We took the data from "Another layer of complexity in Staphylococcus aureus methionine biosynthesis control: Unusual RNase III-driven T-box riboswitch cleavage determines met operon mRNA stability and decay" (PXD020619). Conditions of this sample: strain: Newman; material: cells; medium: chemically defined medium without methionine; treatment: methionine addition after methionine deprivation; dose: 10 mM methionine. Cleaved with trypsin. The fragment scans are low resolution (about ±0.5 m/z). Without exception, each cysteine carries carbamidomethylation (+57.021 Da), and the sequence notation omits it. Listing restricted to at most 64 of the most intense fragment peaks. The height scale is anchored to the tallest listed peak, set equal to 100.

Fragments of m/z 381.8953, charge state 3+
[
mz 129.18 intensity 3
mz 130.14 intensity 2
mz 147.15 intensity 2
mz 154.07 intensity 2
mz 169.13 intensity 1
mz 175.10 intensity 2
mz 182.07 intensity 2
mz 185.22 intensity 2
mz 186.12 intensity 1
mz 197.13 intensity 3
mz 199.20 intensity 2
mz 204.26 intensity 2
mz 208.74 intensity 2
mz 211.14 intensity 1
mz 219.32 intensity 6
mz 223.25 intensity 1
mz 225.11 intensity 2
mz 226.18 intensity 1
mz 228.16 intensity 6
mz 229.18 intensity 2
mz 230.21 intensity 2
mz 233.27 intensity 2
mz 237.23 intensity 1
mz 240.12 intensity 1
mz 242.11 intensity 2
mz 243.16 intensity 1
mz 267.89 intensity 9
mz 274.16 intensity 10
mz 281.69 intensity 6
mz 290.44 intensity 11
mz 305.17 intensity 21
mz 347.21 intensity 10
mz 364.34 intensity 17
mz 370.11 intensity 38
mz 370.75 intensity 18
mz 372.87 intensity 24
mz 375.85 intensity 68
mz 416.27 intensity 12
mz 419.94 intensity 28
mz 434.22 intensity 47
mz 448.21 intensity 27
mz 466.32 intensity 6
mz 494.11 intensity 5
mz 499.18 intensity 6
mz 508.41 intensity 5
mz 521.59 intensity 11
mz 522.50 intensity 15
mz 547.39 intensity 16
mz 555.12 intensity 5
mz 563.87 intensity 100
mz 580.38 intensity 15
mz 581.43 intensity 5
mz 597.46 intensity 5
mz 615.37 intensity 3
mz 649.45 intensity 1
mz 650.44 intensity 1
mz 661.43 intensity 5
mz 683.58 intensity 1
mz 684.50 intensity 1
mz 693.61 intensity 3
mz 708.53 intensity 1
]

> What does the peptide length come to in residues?
Residues: 10.

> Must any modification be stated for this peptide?
No, none.

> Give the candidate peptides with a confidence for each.
QKIINIETGK
Match confidence: near certain
Not ruled out: none

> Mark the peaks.
204.26: y2 | 274.16: y5++ | 290.44: b5-H2O++ | 305.17: y3 | 347.21: b6-NH3++ or b6-H2O++ | 370.11: b3 | 375.85: p-H2O+++ | 416.27: y4-H2O | 434.22: y4 | 466.32: b4-NH3 | 508.41: y9++ | 547.39: y5 | 580.38: b5-NH3 | 581.43: b5-NH3 iso1 | 597.46: b5 | 661.43: y6

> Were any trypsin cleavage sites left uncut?
Number missed: 1, directly after K2.

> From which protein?
Conserved virulence factor B (cvfB, Q99U93), residues 276 to 285.

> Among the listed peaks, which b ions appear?
b3 and b5.

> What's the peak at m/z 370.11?
m/z 370.11 is identified as b3, representing the first 3 residues (QKI), charge 1+.